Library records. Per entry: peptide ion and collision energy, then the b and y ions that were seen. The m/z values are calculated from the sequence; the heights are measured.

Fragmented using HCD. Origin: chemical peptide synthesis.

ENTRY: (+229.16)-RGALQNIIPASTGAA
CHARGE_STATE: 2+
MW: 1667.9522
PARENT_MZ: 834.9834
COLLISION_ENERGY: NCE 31
mass | rel_int | Ion
--- | --- | ---
161.092 | 4 | y2
218.114 | 4 | y3
319.161 | 6 | y4
386.271 | 3 | b1
406.193 | 8 | y5
491.803 | 54 | b7^2
514.330 | 2 | b3
548.345 | 86 | b8^2
574.283 | 93 | y7
596.872 | 9 | b9^2
627.414 | 4 | b4
632.390 | 22 | b10^2
675.906 | 19 | b11^2
687.367 | 11 | y8
726.430 | 14 | b12^2
754.941 | 42 | b13^2
790.460 | 43 | b14^2
869.515 | 8 | b6
982.600 | 24 | b7
1095.684 | 100 | b8
1263.773 | 8 | b10
1350.806 | 4 | b11
1451.853 | 2 | b12

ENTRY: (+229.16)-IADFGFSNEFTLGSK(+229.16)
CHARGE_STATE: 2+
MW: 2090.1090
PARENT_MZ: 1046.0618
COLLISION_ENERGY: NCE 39
mass | rel_int | Ion
--- | --- | ---
343.254 | 41 | b1
376.276 | 27 | y1
414.291 | 24 | b2
463.308 | 18 | y2
520.329 | 48 | y3
529.318 | 100 | b3
633.413 | 25 | y4
676.387 | 15 | b4
733.408 | 20 | b5
734.461 | 22 | y5
880.477 | 15 | b6
881.529 | 18 | y6
967.509 | 6 | b7
1010.572 | 7 | y7
1081.552 | 8 | b8
1124.615 | 6 | y8
1210.594 | 15 | b9
1357.663 | 7 | b10
1415.737 | 7 | y11
1458.710 | 5 | b11
1562.805 | 6 | y12
1677.832 | 2 | y13

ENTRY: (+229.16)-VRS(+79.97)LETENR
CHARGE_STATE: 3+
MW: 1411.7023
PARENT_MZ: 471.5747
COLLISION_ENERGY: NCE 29
mass | rel_int | Ion
--- | --- | ---
175.119 | 47 | y1
243.174 | 41 | b2^2
260.130 | 3 | y4^2
289.162 | 100 | y2
326.673 | 74 | b3^2
329.239 | 9 | b1
418.204 | 14 | y3
447.736 | 60 | b5^2
485.340 | 4 | b2
519.252 | 67 | y4
542.743 | 3 | y8^2
562.781 | 21 | b7^2
619.803 | 13 | b8^2
648.295 | 30 | y5
761.379 | 26 | y6